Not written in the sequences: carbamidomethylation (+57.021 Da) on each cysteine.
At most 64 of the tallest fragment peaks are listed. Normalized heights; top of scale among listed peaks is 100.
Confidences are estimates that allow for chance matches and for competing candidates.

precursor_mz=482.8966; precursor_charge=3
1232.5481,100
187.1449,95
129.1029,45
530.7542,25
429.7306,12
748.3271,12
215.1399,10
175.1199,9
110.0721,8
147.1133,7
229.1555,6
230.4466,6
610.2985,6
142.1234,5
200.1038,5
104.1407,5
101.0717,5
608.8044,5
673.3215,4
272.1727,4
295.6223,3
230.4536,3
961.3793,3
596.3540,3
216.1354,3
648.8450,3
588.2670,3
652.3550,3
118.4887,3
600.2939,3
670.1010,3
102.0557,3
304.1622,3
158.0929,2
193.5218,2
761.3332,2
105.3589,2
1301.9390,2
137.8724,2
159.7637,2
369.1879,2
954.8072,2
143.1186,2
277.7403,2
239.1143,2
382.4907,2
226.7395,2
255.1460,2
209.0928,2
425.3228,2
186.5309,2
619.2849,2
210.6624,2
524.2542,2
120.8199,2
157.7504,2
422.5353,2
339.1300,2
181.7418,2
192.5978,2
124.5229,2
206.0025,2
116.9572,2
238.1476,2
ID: TIGDGTRDACQPR
Chance of being right: 90%
Other contenders: n/a
Modifications: only the fixed ones
Mass error: -0.1 ppm
Intensity explained: 54%
Protein match: Processing of 1, ribonuclease P/MRP family, (S. cerevisiae) (Pop1, Q8K205)
Residues: 399-411
Species: Mus musculus
Measured neutral mass: 1445.668 Da
Annotation:
mz,ion
101.0717,imm Q
158.0929,y1-NH3
175.1199,y1
187.1449,a2
215.1399,b2
255.1460,y2-NH3
272.1727,y2
530.7542,y9^2
588.2670,b11^2
673.3215,y12^2
1232.5481,y11

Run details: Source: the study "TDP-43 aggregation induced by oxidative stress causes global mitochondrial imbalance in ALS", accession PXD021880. Organism(s): Mus musculus. Enzyme used for proteolysis: trypsin. These spectra were measured on Q Exactive HF. The software merged each recognised isotope cluster into one peak at charge 1.